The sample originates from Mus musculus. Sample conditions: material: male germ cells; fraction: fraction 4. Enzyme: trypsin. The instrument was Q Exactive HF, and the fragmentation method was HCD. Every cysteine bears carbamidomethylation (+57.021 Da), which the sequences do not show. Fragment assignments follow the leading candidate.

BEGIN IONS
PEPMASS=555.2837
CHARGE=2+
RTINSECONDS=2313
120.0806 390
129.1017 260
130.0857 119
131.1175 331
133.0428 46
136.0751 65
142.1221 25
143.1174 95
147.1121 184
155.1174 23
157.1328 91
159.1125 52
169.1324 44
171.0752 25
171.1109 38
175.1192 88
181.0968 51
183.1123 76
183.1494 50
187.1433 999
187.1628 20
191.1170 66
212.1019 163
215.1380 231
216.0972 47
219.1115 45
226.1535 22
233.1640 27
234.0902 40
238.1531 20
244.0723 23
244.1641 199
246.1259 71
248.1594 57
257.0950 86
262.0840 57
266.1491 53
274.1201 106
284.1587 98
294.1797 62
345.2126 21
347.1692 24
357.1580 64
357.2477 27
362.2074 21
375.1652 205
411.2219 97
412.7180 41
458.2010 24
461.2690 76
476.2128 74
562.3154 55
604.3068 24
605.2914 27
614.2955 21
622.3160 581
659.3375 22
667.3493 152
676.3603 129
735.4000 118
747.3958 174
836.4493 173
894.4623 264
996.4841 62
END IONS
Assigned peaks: 129.1017 y1-H2O | 130.0857 y1-NH3 | 133.0428 immonium C(cam) | 136.0751 immonium Y | 147.1121 y1 | 246.1259 a2 | 248.1594 y2 | 274.1201 b2 | 347.1692 a3 | 357.1580 b3-H2O | 375.1652 b3 | 411.2219 y3 | 476.2128 int. PNYT | 604.3068 y5-H2O | 605.2914 y5-NH3 | 622.3160 y5 | 735.4000 y6 | 836.4493 y7 | 996.4841 y8
Best hit: LCTLPNYTK
Confidence: 99%
Alternative assignments: none found
Calculated monoisotopic mass: 1108.5587 Da
Protein match: Structural maintenance of chromosomes flexible hinge domain-containing protein 1 (Smchd1, Q6P5D8)
Species: Mus musculus
Measured neutral mass: 1108.553 Da
Stretches of unproven order: P5-N6